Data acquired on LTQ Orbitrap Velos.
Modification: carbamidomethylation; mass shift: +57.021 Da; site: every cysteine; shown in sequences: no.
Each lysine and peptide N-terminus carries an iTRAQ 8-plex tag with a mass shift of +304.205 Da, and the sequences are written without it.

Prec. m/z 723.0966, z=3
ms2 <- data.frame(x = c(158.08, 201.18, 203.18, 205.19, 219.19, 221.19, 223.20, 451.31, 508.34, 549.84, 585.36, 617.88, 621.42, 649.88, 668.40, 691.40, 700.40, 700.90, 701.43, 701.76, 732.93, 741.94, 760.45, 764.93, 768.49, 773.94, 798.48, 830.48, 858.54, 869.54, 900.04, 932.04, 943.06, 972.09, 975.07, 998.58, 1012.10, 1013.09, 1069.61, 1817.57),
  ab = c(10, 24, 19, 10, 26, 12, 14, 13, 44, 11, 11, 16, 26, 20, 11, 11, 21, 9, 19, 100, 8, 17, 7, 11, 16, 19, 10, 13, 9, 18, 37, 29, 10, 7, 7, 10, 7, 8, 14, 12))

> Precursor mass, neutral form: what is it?
Evaluating 3 × (m/z − 1.00728) gives 2166.268 Da.

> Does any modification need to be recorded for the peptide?
Yes. The peptide carries the following: oxidation on M1.

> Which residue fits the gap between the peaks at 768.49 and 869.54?
It works out to 101.05, which fits threonine (T) (residue mass 101.05).

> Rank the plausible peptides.
M[Oxidation]KLTAETFLGK
Match confidence: confident, 99%

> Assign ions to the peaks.
451.31 -> y1, 508.34 -> y2, 549.84 -> b4++, 585.36 -> b5++, 621.42 -> y3, 649.88 -> b6++, 691.40 -> b7-H2O++, 700.40 -> b7++, 700.90 -> b7++ M+1, 701.76 -> parent-CH4SO+++, 764.93 -> b8-H2O++, 768.49 -> y4, 773.94 -> b8++, 830.48 -> b9++, 858.54 -> y10++, 869.54 -> y5, 998.58 -> y6, 1069.61 -> y7

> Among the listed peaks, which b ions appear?
b4, b5, b6, b7, b8 and b9.

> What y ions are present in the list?
y1, y2, y3, y4, y5, y6, y7 and y10.

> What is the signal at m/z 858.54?
The m/z 858.54 peak is y10++, meaning the last 10 residues (KLTAETFLGK), charge 2+.

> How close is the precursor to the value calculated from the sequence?
Against the calculated m/z of 723.1023, the error is -7.9 ppm.